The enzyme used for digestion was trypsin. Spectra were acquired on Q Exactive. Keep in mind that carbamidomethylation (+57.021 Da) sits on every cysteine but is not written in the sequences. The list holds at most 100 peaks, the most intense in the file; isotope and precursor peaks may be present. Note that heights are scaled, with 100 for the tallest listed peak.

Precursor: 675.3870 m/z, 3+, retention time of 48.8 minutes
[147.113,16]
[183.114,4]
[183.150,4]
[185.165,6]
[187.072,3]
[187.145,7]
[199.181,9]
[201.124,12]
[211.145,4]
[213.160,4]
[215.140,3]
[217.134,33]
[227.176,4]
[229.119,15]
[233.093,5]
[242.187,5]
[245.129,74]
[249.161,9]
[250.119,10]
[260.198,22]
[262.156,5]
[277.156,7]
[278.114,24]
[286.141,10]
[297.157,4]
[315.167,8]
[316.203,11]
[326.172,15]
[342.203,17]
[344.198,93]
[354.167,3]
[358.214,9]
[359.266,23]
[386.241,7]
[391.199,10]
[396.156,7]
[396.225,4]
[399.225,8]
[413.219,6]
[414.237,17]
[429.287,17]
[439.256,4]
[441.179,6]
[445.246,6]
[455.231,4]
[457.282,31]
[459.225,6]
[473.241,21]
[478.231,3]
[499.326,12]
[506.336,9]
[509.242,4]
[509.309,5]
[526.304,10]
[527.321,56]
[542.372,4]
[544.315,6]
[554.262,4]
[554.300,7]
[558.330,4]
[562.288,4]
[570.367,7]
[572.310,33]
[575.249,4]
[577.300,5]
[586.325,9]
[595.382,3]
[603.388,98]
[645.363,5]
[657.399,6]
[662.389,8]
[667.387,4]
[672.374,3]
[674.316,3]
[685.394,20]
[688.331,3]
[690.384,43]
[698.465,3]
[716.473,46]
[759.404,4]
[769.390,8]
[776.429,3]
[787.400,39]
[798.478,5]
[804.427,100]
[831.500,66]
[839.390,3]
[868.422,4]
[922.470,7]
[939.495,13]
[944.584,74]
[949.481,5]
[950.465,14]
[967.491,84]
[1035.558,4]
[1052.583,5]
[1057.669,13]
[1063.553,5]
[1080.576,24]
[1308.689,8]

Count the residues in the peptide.
The peptide is 17 residues long.

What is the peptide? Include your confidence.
{"KGEVLYNYLLDLPFVIK": "confident, 99%"}

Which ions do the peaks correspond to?
147.113: y1+ | 183.150: internal LP-CO | 185.165: internal VL-CO | 187.072: internal GE | 199.181: internal LL-CO | 201.124: internal EV-CO | 211.145: internal LP | 213.160: internal VL | 217.134: internal PF-CO | 227.176: internal LL | 229.119: internal EV | 242.187: y2-H2O+ | 245.129: internal PF | 249.161: internal LY-CO | 250.119: internal YN-CO | 260.198: y2+ | 277.156: internal LY | 278.114: internal YN | 286.141: internal GEV | 297.157: b3-H2O+ | 315.167: b3+ | 326.172: internal DLP | 342.203: internal EVL | 344.198: internal PFV | 358.214: internal LPF | 359.266: y3+ | 386.241: a4+ | 391.199: internal LYN | 396.225: b4-H2O+ | 399.225: internal GEVL | 414.237: b4+ | 439.256: internal LDLP | 441.179: internal YNY | 457.282: internal LPFV | 473.241: internal DLPF | 499.326: a5+ | 506.336: y4+ | 509.309: b5-H2O+ | 527.321: b5+ | 554.262: internal LYNY | 603.388: y5+ | 662.389: a6+ | 672.374: b6-H2O+ | 690.384: b6+ | 716.473: y6+ | 776.429: a7+ | 787.400: b7-NH3+ | 804.427: b7+ | 831.500: y7+ | 939.495: a8+ | 944.584: y8+ | 949.481: b8-H2O+ | 950.465: b8-NH3+ | 967.491: b8+ | 1052.583: a9+ | 1057.669: y9+ | 1063.553: b9-NH3+ | 1080.576: b9+ | 1308.689: b11+